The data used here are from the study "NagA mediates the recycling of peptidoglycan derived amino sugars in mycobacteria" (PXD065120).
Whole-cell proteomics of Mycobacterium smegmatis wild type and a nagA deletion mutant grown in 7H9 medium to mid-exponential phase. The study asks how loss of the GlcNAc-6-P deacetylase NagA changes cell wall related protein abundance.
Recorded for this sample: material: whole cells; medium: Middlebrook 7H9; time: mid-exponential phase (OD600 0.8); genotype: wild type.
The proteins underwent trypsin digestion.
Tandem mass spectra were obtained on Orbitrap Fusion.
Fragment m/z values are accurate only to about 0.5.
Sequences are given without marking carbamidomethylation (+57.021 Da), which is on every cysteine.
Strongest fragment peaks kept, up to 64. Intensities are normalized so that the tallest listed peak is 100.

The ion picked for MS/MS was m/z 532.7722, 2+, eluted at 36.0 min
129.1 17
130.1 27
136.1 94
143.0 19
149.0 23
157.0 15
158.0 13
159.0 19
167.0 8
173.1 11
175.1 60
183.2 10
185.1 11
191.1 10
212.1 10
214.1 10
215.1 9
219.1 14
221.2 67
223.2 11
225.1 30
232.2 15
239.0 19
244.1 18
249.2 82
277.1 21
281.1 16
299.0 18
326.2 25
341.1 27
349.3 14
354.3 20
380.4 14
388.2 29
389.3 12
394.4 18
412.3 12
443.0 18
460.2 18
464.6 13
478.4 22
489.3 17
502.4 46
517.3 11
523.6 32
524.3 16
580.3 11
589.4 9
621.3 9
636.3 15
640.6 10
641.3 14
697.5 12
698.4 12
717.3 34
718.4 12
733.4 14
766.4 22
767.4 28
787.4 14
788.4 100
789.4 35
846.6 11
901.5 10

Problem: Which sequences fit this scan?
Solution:
1. YLAGAEGLDR (confident)

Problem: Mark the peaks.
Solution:
157.0 y1-H2O+
175.1 y1+
249.2 a2+
277.1 b2+
460.2 y4+
523.6 precursor-H2O++
589.4 y5+
717.3 y7+
718.4 y7+ M+1
788.4 y8+
789.4 y8+ M+1
901.5 y9+

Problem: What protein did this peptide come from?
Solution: EvbL (MSMEG_6750, A0R720), residues 122 to 131; it is shared, with other genes numbering 1.

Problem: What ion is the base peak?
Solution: m/z 788.4: y8+, the last 8 residues (AGAEGLDR), charge 1+.